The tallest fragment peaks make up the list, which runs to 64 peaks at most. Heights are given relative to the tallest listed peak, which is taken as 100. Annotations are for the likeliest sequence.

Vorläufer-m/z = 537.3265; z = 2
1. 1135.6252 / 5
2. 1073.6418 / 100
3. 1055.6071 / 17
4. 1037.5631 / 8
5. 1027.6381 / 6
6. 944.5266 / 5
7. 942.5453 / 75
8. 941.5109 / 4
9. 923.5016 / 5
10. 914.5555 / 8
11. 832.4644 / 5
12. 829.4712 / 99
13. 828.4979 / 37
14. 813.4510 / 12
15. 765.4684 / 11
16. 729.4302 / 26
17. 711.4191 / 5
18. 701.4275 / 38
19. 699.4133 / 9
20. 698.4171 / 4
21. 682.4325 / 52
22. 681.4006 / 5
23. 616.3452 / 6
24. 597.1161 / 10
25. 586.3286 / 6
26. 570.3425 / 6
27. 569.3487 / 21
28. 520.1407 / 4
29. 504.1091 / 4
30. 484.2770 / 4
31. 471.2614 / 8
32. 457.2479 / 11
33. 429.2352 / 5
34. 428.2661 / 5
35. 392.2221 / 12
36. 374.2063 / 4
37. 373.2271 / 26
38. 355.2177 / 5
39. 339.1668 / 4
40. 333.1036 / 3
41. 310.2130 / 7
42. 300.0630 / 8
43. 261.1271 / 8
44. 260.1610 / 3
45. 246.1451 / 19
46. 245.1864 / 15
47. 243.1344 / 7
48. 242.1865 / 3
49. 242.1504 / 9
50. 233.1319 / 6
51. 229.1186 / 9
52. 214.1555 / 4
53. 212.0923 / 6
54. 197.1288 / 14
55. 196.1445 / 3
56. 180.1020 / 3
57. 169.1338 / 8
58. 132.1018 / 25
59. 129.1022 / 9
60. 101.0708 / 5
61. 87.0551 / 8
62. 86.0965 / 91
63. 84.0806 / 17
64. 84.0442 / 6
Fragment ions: 1073.6418 = precursor | 829.4712 = b7 | 86.0965 = imm. L/I | 942.5453 = b8 | 682.4325 = b6 | 701.4275 = y6 | 373.2271 = b3 | 132.1018 = y1 | 569.3487 = b5 | 84.0806 = imm. K-NH3 | 245.1864 = y2 | 197.1288 = int(PV) | 392.2221 = y3 | 765.4684 = b7-CH4SO | 457.2479 = int(PVIM[+15.9949]) | 261.1271 = int(IM[+15.9949]) | 169.1338 = int(PV-CO) | 914.5555 = a8 | 310.2130 = int(PVI) | 233.1319 = int(IM[+15.9949]-CO) | 355.2177 = b3-H2O | 832.4644 = y7 | 242.1865 = b2
Interpretation: KLMPVIM[+15.9949]II
Conf.: confident
Formula: C50H92N10O11S2 | Monoisotopic mass: 1072.6388 Da | Precursor mass error: -0.4 ppm | Cleavages seen: 6 of 8 | From protein: Glutamine--fructose-6-phosphate aminotransferase [isomerizing] 1 (GFPT1, Q06210) | Taxon: Homo sapiens | Order not fixed by the main ion series: K1-L2, P4-V5

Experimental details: In terms of species, the sample is from Homo sapiens. Conditions of this sample: run type: fraction series; strain: SK-N-MC expressing HLA-A*02:01; material: cells; health: Ewing sarcoma; treatment: untreated; extract: HLA class I peptides (bb7.2 immunoprecipitation); fraction: 7. These peptides were analyzed without prior protease digestion. Acquired on Orbitrap Fusion.